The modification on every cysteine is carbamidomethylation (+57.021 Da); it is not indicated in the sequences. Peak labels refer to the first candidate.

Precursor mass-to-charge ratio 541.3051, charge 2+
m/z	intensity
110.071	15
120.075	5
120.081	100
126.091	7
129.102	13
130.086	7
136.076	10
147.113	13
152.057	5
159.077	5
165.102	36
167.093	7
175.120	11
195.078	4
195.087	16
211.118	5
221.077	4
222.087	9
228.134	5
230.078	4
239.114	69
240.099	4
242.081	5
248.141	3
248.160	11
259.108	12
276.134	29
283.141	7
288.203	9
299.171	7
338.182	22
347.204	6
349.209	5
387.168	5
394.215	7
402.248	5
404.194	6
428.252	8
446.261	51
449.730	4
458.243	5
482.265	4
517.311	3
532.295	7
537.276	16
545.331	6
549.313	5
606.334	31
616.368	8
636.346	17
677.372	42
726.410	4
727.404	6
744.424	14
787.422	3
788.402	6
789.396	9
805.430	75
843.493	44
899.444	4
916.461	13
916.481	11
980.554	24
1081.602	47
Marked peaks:
y1 +K	147.113
y2 +T	248.160
y3 +T	349.209
y4 +P	446.261
y5 +V	545.331
y6 +A	616.368
y7 +Q	744.424
y8 +V	843.493
y9 +H	980.554
b2 +TH	239.114
b3 +V	338.182
b5 +QA	537.276
b6 +V	636.346
y1-H2O	129.102
y1-NH3	130.086
y4-H2O	428.252
y7-H2O	726.410
y7-NH3	727.404
y9-NH3²⁺	482.265
a2	211.118
p-H2O²⁺	532.295
p	1081.602
VQA internal	299.171
imm. H	110.071
Peptide candidates:
* THVQAVPTTK [very high]
Monoisotopic mass: 1080.5928 Da; Precursor error: +2.7 ppm; Bonds covered: 9 of 9; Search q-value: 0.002; From protein: Ubiquitin carboxyl-terminal hydrolase 16 (USP16, Q9Y5T5); Residues: 799-808; Organism: Homo sapiens; Peptide ends: one end was not made by the enzyme; Residues the ladder does not order: none

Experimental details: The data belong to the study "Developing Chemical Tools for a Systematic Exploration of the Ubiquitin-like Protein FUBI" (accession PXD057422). The sample under study is from Homo sapiens. Sample conditions: strain: HEK293T; material: cell lysate pulldown; extract: neutravidin affinity pulldown. Cleaved with trypsin. Measured on Orbitrap Exploris 480. Charge deconvolution was applied to those fragments whose charge was readable.